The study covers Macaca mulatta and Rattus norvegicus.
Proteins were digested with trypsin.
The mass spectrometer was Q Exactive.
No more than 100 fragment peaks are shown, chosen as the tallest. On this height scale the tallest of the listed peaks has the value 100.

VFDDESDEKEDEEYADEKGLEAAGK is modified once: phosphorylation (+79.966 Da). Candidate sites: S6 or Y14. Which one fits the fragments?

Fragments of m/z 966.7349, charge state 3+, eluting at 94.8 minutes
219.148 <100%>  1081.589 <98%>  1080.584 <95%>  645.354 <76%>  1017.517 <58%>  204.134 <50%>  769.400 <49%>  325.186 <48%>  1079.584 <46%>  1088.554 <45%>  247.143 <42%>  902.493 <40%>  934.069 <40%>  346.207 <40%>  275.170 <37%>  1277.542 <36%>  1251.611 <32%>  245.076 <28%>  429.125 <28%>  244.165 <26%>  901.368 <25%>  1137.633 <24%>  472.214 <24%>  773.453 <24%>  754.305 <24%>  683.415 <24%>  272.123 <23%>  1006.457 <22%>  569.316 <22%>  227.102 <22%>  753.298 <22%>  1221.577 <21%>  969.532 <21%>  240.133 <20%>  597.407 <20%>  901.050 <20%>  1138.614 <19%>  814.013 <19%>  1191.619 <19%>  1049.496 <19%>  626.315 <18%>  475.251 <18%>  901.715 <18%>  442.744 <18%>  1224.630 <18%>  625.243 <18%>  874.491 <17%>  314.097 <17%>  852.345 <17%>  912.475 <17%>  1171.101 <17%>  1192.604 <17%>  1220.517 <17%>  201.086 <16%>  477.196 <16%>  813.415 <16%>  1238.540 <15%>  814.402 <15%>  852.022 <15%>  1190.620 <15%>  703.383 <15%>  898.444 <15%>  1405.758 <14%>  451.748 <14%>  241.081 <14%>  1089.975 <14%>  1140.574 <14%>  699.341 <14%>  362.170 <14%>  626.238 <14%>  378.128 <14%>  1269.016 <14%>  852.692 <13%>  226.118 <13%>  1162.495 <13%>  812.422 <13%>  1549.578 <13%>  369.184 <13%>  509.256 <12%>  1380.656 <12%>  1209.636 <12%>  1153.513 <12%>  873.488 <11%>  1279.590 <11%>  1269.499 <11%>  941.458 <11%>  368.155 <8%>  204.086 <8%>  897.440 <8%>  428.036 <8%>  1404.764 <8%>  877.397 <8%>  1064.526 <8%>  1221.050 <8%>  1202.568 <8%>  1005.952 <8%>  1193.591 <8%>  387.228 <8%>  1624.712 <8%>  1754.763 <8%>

The evidence from y12++ at 626.315, y12 at 1251.611 and y13 at 1380.656 fits S6 and not Y14. The modification lies on S6, hence VFDDES(ph)DEKEDEEYADEKGLEAAGK.

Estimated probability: 90%
What each peak is:
- 204.134: y2
- 219.148: a2
- 247.143: b2
- 272.123: internal-EAA
- 275.170: y3
- 346.207: y4
- 362.170: b3
- 378.128: internal-FDD
- 387.228: y8++
- 442.744: y9-H2O++
- 451.748: y9++
- 475.251: y5
- 477.196: b4
- 509.256: y10++
- 626.315: y12++
- 645.354: y7
- 773.453: y8
- 877.397: y16++
- 902.493: y9
- 934.069: precursor-H3PO4+++
- 1005.952: y18++
- 1017.517: y10
- 1088.554: y11
- 1162.495: y21-H3PO4++
- 1251.611: y12
- 1269.016: y22++
- 1277.542: y23-H3PO4++
- 1380.656: y13
- 1549.578: b13-H3PO4
- 1624.712: y15